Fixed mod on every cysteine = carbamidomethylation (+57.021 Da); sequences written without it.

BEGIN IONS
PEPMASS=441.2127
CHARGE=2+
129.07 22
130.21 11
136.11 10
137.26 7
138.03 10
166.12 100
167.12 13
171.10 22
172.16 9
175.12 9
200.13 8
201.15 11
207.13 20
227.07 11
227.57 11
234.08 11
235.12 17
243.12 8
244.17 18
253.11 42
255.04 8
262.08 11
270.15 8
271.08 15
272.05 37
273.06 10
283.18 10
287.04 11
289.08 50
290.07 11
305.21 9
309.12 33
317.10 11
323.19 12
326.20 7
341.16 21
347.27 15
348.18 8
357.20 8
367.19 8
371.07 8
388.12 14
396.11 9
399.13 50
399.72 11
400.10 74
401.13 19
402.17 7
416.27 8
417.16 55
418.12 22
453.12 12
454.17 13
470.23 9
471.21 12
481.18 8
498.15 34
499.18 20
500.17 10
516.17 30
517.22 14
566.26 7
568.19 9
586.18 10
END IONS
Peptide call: QCQVLSF
Posterior probability: 98%
Theoretical neutral mass: 880.4113 Da; Mass error: -0.5 ppm; Intensity explained: 46%; Backbone bonds with an ion: 5 of 6; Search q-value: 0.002; Organism: Trichodesmium erythraeum; Precursor neutral mass: 880.411 Da; Cleavage: one end was not made by the enzyme; Order not shown by the fragments: Q1-C2
Ions assigned:
166.12 y1
235.12 y2-18
253.11 y2
271.08 b2-18
272.05 b2-17
289.08 b2
399.13 b3-18
400.10 b3-17
401.13 b3-17+i
417.16 b3
418.12 b3+i
516.17 b4
517.22 b4+i

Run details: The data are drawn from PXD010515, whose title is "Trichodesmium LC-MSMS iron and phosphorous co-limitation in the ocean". Organism(s): Trichodesmium erythraeum IMS101. Sample details: strain: IMS101. The proteins had been digested by trypsin. What were the spectra measured on? Orbitrap Fusion. Low-resolution MS/MS; allow 0.5 m/z on fragment masses.